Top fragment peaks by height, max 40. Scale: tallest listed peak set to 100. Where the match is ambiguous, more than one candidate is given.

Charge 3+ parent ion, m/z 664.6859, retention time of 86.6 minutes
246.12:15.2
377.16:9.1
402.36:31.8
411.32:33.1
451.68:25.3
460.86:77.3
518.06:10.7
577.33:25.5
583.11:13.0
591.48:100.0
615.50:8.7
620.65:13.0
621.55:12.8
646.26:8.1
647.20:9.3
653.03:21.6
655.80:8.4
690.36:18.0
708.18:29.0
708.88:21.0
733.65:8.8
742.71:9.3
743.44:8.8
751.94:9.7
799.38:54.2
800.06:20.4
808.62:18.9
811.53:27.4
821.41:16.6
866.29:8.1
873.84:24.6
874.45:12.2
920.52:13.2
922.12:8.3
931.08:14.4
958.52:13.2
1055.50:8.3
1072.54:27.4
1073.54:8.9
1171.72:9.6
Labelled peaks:
246.12 → y(2)+
377.16 → y(3)+
411.32 → b(6)++
460.86 → b(7)++
518.06 → b(8)++
577.33 → y(5)+
591.48 → b(9)++
646.26 → y(6)-H2O+
690.36 → b(5)-H2O+
751.94 → b(12)++
799.38 → b(13)-H2O++
808.62 → b(13)++
811.53 → y(7)+
821.41 → b(6)+
873.84 → b(14)++
920.52 → b(7)+
922.12 → b(15)-H2O++
931.08 → b(15)++
958.52 → y(8)+
1072.54 → y(9)+
1073.54 → y(9)+ 13C
1171.72 → y(10)+
Assignment: (tmtpro)-SAGTSLVNFFSSLMNL (99%)
Chemical formula: C83[13C]7H143N19[15N]2O27S
Monoisotopic mass: 1991.0359 Da
Precursor error: +0.0 ppm
Source protein: Apolipoprotein A-II (Apoa2, P09813)
Position in protein: 78-93
Observed mass: 1991.036 Da
Termini: one end was not made by the enzyme
Order not shown by the fragments: S1-L6, F10-S11

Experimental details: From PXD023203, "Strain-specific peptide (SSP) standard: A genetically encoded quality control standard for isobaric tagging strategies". Sample organism: Mus musculus. Sample conditions: material: liver; mixed channels: liver from 8 mouse strains (129S1/SvImJ, A/J, C57BL/6J, CAST/EiJ, NOD/ShiLtJ, NZO/HlLtJ, PWK/PhJ, WSB/EiJ). Proteolysis: trypsin. Instrument: Orbitrap Eclipse; fragmentation: CID. Expect fragment mass errors of up to 0.5 m/z.